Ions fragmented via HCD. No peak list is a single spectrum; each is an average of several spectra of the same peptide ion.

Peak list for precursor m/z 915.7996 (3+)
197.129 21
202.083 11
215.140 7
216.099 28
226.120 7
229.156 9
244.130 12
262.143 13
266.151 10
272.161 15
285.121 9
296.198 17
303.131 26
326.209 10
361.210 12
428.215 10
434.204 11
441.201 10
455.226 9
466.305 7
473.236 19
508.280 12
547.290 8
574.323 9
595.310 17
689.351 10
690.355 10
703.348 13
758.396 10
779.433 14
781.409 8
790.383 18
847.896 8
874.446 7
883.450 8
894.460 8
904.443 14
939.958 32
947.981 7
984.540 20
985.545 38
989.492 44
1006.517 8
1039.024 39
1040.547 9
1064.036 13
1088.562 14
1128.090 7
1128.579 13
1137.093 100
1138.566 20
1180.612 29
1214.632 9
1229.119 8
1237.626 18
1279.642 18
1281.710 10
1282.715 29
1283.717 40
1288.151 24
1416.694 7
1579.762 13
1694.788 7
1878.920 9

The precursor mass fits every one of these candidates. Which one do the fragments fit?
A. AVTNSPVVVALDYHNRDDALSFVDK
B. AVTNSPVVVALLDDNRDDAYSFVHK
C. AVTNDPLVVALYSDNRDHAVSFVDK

Selected: A, AVTNSPVVVALDYHNRDDALSFVDK.

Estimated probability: 99%
Fragment ions:
mz,ion
197.129,internal-PV
202.083,internal-NS
216.099,internal-TN
244.130,y2-H2O
262.143,y2
272.161,b3
285.121,internal-TNS-H2O
296.198,internal-PVV
303.131,internal-TNS
361.210,y3
455.226,b5-H2O
466.305,internal-PVVVA
473.236,b5
508.280,y4
595.310,y5
779.433,y7
790.383,y13 2+
847.896,y14 2+
894.460,y8
904.443,y15 2+
939.958,y16 2+
989.492,y17 2+
1039.024,y18 2+
1088.562,y19 2+
1128.090,y20-H2O 2+
1128.579,y20-NH3 2+
1137.093,y20 2+
1180.612,y21 2+
1229.119,y22-NH3 2+
1237.626,y22 2+
1279.642,y11
1288.151,y23 2+
1416.694,y12
1579.762,y13
1694.788,y14
1878.920,y16